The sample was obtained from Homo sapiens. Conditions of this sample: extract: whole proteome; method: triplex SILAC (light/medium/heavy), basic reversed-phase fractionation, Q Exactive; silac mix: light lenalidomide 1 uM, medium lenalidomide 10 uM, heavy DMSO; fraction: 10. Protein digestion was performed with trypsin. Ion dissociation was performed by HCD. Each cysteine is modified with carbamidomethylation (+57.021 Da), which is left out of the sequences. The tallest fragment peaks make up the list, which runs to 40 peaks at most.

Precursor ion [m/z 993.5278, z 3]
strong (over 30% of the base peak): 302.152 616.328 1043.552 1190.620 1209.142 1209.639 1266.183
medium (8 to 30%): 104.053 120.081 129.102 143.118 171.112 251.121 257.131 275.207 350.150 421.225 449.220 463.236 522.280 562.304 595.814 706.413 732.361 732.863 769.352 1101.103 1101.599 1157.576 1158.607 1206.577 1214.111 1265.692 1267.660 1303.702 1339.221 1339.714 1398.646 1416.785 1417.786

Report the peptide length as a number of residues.
It has 26 residues.

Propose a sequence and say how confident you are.
VAMFLTDSNNIKEVLLFPAMKPEDKK (0.99)

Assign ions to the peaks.
M immonium 104.053, F immonium 120.081, y1-H2O 129.102, a2 143.118, b2 171.112, y2 275.207, b3 302.152, int AMF 350.150, a4 421.225, b4 449.220, int AMFL 463.236, y9^2 522.280, b5 562.304, y10^2 595.814, y5 616.328, b13^2 732.361, b13^2+i 732.863, y9 1043.552, y19^2 1101.103, y19^2+i 1101.599, y20^2 1158.607, y10 1190.620, b11 1206.577, y21^2 1209.142, y21^2+i 1209.639, y11 1303.702, y23^2 1339.221, y23^2+i 1339.714, y12 1416.785, y12+i 1417.786

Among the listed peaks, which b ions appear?
b2, b3, b4, b5, b11 and b13.

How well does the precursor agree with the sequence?
The expected m/z is 993.5292, making the error -1.4 ppm.